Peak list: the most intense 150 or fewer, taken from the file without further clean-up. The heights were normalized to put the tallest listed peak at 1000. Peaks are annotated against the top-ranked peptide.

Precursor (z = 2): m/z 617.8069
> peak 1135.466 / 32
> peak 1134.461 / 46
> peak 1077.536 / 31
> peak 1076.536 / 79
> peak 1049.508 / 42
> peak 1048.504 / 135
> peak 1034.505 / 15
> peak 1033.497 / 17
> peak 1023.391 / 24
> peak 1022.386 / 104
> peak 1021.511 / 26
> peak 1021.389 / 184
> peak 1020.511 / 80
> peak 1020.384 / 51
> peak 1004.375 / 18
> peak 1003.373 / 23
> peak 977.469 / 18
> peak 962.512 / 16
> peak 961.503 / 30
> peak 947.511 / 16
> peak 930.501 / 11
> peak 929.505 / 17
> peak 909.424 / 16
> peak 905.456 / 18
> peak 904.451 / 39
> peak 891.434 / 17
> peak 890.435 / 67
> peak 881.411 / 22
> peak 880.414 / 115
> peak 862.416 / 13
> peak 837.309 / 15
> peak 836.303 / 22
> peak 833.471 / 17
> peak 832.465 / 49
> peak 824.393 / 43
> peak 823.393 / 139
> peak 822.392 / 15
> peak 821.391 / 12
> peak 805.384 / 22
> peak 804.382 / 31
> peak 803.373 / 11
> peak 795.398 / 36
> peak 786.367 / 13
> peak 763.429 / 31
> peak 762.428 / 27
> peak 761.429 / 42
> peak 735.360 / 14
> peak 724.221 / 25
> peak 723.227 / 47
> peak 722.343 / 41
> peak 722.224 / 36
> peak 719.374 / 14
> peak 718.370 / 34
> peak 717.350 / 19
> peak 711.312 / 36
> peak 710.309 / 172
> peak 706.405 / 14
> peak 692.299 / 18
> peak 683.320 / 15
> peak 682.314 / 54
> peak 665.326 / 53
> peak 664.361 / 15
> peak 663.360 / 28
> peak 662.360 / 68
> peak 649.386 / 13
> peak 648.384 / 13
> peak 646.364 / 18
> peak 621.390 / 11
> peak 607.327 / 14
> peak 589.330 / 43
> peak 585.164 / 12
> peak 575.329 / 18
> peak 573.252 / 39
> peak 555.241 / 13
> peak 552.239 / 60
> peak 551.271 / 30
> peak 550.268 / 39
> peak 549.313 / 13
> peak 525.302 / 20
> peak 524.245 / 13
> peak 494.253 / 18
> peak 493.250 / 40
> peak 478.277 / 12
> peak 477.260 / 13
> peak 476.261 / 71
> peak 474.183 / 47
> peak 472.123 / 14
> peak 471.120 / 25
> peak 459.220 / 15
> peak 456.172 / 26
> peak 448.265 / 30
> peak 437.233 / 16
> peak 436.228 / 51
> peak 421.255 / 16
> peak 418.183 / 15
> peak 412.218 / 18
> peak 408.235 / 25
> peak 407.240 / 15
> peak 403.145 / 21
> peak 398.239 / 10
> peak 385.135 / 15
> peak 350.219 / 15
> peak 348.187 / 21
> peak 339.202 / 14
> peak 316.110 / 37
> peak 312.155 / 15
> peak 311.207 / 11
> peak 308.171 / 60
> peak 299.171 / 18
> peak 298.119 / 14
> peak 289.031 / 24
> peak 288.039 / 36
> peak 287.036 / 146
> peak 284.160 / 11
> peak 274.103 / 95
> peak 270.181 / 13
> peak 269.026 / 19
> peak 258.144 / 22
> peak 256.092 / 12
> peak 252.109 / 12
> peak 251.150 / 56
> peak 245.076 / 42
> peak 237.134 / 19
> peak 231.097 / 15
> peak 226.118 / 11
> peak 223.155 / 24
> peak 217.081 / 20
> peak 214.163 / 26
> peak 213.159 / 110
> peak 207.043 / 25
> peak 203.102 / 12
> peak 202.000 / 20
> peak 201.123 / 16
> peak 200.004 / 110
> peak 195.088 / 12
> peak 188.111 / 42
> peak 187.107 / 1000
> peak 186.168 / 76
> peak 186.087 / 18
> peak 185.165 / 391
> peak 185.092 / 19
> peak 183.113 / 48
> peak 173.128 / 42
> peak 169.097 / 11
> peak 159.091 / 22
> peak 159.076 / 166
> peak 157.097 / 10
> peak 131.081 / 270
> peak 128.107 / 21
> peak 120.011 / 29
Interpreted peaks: 131.081 [a2], 159.076 [b2], 169.097 [y2-H2O], 187.107 [y2], 188.111 [y2 isotope], 217.081 [DE-CO internal], 223.155 [HI-CO internal], 226.118 [GPA internal], 237.134 [VH internal], 245.076 [DE internal], 251.150 [HI internal], 256.092 [b3-H2O], 258.144 [y3], 274.103 [b3], 308.171 [AVH internal], 339.202 [IGPA internal], 350.219 [VHI internal], 385.135 [b4-H2O], 403.145 [b4], 407.240 [VHIG internal], 412.218 [y5], 421.255 [AVHI internal], 456.172 [b5-H2O], 474.183 [b5], 525.302 [y6], 555.241 [b6-H2O], 573.252 [b6], 662.360 [y7], 663.360 [y7 isotope], 664.361 [y7 2nd isotope], 682.314 [a7], 683.320 [a7 isotope], 692.299 [b7-H2O], 710.309 [b7], 711.312 [b7 isotope], 761.429 [y8], 762.428 [y8 isotope], 795.398 [a8], 823.393 [b8], 824.393 [b8 isotope], 832.465 [y9], 833.471 [y9 isotope], 880.414 [b9], 881.411 [b9 isotope], 961.503 [y10], 962.512 [y10 isotope], 977.469 [b10], 1020.511 [a11], 1021.511 [a11 isotope], 1048.504 [b11], 1049.508 [b11 isotope], 1076.536 [y11], 1077.536 [y11 isotope]
Suggested sequence: SADEAVHIGPAPA
Probability: 99%
Formula: C53H83N15O19 | Theoretical neutral mass: 1233.5990 Da | Error: +0.2 ppm | Cleavages seen: 10 of 12 | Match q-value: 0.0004 | Protein: Methylcrotonoyl-CoA carboxylase subunit alpha, mitochondrial (AXG93_3437s1140, A0A176W0T2) | Protein positions: 119-131 | Protein's organism: Marchantia polymorpha | Cleavage: one end was not made by the enzyme | Stretches of unproven order: S1-A2, P12-A13

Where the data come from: Sample species: Marchantia polymorpha. Peptides were generated by digestion with trypsin. Which instrument and fragmentation? Orbitrap Exploris 480 and HCD.